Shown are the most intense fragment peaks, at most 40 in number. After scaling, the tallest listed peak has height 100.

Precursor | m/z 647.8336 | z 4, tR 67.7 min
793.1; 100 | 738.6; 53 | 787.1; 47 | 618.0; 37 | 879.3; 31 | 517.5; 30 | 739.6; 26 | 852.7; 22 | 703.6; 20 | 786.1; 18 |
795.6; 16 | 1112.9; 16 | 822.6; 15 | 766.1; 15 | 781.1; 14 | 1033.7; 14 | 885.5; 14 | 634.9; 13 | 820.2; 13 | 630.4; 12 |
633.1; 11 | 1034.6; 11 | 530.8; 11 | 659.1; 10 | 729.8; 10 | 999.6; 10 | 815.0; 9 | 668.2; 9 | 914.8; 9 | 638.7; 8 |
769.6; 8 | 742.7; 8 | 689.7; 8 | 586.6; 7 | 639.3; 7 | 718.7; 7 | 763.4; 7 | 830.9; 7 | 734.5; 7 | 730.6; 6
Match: VLASGNLEHNVTVAALNFSSQAMSK, fairly high, 90%
Molecular formula: C111H182N32O37S
Monoisotopic mass: 2587.3064 Da
Share of listed intensity explained: 43%
Backbone bonds with an ion: 7 of 24
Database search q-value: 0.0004
Measured neutral mass: 2587.305 Da
Peaks accounted for:
  659.1 b13-H2O(2+)
  668.2 b13(2+)
  703.6 b14(2+)
  738.6 y7
  739.6 y7 13C
  793.1 y23(3+)
  795.6 b16(2+)
  830.9 y24(3+)
  852.7 b17(2+)
  885.5 y8
  999.6 y9
  1112.9 b22(2+) or y10

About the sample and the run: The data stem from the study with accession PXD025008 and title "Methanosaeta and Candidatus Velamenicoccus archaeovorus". Digest: trypsin. Fragmentation by CID; spectra measured on LTQ Orbitrap Velos. Low-resolution MS/MS; allow 0.5 m/z on fragment masses.